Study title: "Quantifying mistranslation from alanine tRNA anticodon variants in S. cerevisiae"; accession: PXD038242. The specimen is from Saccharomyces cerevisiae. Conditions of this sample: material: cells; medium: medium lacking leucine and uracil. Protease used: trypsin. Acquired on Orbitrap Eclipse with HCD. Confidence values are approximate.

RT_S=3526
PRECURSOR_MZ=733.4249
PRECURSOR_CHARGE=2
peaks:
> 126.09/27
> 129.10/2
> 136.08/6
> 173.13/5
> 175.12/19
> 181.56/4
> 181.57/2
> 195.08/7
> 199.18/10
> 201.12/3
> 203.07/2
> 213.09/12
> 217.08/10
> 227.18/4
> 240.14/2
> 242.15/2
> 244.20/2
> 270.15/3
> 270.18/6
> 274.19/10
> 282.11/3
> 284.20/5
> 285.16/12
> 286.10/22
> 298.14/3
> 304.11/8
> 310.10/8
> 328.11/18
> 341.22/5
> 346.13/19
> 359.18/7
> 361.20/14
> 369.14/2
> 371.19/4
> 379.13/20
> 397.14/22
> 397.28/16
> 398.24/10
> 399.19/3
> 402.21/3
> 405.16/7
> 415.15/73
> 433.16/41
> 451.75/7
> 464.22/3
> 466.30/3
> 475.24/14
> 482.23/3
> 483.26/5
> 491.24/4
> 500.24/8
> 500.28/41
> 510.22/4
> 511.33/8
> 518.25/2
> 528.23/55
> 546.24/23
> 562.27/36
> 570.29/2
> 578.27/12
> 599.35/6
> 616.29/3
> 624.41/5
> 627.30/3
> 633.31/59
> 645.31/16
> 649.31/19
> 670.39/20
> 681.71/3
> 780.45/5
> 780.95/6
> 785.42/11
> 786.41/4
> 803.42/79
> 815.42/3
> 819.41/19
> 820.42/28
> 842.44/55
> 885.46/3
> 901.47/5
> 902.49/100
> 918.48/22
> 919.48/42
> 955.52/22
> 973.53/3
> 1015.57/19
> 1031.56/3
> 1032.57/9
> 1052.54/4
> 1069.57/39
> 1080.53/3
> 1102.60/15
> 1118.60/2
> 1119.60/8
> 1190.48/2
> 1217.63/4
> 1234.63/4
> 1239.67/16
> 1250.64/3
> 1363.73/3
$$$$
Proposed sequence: ILK(ac)NLGDAVPEVR - 99%
Modified residues: acetylation on K3
Chemical formula: C65H112N18O20
Bond coverage: 10 of 12
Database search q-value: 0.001
Taxon: Saccharomyces cerevisiae
Precursor neutral mass: 1464.835 Da
Specificity: one end was not made by the enzyme
Residues whose order the peaks leave open: P10-E11
Fragment ions:
y1: 175.12
y2: 274.19
y4: 500.28
y5: 599.35
y6: 670.39
y7: 785.42
y8: 842.44
y9: 955.52
y10: 1069.57
y11: 1239.67
b2: 227.18
b3: 397.28
b4: 511.33
b5: 624.41
b6^2: 341.22
y4-17: 483.26
y10-17: 1052.54
a2: 199.18
int(NLG): 285.16
int(LK(ac)N): 398.24
imm K(ac)-17: 126.09